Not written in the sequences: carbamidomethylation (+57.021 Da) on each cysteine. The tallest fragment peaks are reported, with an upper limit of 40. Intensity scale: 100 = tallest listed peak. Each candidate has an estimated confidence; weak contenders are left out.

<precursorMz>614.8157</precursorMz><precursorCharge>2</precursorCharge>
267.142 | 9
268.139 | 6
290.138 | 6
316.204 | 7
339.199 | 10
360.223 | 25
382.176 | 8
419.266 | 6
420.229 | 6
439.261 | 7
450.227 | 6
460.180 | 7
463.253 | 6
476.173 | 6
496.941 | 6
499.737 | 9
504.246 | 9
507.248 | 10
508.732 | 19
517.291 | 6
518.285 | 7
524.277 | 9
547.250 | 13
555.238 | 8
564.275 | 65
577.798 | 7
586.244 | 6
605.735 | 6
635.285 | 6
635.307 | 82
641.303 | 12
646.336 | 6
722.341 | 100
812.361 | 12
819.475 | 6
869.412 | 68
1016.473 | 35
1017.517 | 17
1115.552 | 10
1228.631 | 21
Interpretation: IVFFSAGGSTSR, 0.99
Calculated mass: 1227.6248 Da; Precursor mass error: -6.5 ppm; Explained intensity: 70%; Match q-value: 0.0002; Source protein: Aspartate-semialdehyde dehydrogenase (asd, A0A0H3CDS9); Protein positions: 75-86; Protein's organism: Caulobacter vibrioides; Residues whose order the peaks leave open: S9-R12
Peak labels: 450.227 -> y4, 507.248 -> y5, 564.275 -> y6, 635.307 -> y7, 722.341 -> y8, 869.412 -> y9, 1016.473 -> y10, 508.732 -> y10++, 1115.552 -> y11, 360.223 -> b3, 547.250 -> y6-NH3, 499.737 -> y10-H2O++, 1228.631 -> p, 382.176 -> internal-FFS

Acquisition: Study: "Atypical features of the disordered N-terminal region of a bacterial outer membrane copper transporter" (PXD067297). Biological source: Caulobacter vibrioides NA1000. Sample details: strain: NA1000; medium: PYE. Proteolysis: trypsin. Note that the instrument was timsTOF Pro.